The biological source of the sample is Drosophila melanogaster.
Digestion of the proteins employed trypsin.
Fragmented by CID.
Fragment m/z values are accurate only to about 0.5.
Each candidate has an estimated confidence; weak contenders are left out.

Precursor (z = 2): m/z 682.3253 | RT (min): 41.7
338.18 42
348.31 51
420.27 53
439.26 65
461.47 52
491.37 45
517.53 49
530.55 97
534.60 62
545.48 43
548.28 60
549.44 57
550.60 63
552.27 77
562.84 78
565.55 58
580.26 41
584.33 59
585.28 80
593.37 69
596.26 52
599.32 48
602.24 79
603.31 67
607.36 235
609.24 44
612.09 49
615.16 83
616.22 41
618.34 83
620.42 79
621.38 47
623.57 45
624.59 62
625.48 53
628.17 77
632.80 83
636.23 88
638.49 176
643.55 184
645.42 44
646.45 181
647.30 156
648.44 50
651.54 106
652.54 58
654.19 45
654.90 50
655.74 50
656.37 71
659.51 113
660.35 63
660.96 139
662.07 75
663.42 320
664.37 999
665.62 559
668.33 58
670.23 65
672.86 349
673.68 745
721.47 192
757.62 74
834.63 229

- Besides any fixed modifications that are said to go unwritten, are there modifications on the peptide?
  Yes. Reportable: acetylation on the N-terminus.

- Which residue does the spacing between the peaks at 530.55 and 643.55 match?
  A gap of 113.00 fits leucine or isoleucine (L/I), residue mass 113.08.

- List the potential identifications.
  [+42.0106]-MNNQLNPATYR (prob. 99%)

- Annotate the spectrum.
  {"439.26": "y3", "530.55": "b4", "607.36": "y5", "643.55": "b5", "673.68": "parent-H2O++", "721.47": "y6", "757.62": "b6", "834.63": "y7"}